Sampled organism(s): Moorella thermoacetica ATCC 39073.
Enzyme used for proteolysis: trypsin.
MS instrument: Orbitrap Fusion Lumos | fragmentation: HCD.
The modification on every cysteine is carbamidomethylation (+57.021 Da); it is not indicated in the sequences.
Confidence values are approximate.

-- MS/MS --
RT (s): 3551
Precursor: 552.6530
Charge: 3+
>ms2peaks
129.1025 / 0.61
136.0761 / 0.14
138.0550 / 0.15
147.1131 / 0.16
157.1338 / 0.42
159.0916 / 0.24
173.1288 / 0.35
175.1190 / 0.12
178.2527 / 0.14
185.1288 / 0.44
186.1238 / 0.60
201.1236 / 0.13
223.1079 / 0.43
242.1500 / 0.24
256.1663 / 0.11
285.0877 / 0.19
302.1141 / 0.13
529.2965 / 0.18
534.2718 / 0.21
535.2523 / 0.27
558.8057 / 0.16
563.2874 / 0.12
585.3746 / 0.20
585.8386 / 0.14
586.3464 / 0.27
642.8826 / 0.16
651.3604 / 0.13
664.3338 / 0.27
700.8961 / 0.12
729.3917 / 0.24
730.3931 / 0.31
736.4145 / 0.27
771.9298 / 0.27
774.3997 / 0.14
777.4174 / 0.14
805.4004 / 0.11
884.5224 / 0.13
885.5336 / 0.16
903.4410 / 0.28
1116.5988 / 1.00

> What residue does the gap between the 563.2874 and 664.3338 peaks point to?
Gap: 101.0464 | Match: threonine (T) | Residue mass: 101.0477

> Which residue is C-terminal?
K (lysine).

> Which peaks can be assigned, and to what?
* 147.1131 = y1
* 563.2874 = y5
* 664.3338 = y6
* 777.4174 = y7
* 1116.5988 = y10
* 558.8057 = y10++
* 651.3604 = y12++
* 700.8961 = y13++
* 736.4145 = y14++
* 771.9298 = y15++
* 185.1288 = b2
* 256.1663 = b3
* 129.1025 = y1-H2O
* 157.1338 = a2
* 242.1500 = int AAV

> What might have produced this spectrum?
1. IAAVGKPELITGDMIK	99%

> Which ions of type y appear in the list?
y1, y5, y6, y7, y10, y12, y13, y14 and y15.

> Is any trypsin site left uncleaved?
No missed cleavages.